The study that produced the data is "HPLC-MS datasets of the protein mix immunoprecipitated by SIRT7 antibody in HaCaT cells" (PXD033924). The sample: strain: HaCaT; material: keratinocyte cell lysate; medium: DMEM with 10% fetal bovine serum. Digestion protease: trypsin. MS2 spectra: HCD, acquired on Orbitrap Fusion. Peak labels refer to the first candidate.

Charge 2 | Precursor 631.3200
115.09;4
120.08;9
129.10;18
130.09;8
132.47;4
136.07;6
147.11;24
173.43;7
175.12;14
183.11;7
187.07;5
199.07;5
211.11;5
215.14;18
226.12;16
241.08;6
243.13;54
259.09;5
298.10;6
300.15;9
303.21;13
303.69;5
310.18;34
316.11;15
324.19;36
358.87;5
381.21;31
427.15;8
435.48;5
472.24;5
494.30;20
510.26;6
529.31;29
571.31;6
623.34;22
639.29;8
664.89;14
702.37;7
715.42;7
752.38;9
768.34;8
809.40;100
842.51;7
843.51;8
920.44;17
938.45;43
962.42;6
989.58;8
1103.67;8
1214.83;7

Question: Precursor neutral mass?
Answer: 1260.625 Da, where the mass equals 2 times (m/z − 1.00728).

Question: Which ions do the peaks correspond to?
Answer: 147.11 -> y1 +K; 310.18 -> y2 +Y; 381.21 -> y3 +A; 494.30 -> y4 +I; 623.34 -> y5 +E; 752.38 -> y6 +E; 809.40 -> y7 +G; 938.45 -> y8 +E; 211.11 -> b2 +[Gln->pyro-Glu]-QV; 324.19 -> b3 +L; 510.26 -> b5 +EG; 639.29 -> b6 +E; 768.34 -> b7 +E; 129.10 -> y1-H2O; 130.09 -> y1-NH3; 920.44 -> y8-H2O; 183.11 -> a2; 187.07 -> int EG; 215.14 -> int LE-CO; 243.13 -> int LE; 259.09 -> int EE; 298.10 -> int EGE-H2O; 300.15 -> int LEG; 316.11 -> int EGE; 136.07 -> Y immonium

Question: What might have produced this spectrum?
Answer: [Gln->pyro-Glu]-QVLEGEEIAYK
Probability: 99%

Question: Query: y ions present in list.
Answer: y1, y2, y3, y4, y5, y6, y7 and y8.

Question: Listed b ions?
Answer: b2, b3, b5, b6 and b7.

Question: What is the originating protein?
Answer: Lamin-B2 (LMNB2, Q03252), residues 506 to 516.

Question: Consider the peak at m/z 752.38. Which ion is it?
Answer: m/z: 752.38 | Ion: y6 | Description: the last 6 residues (EEIAYK), charge 1+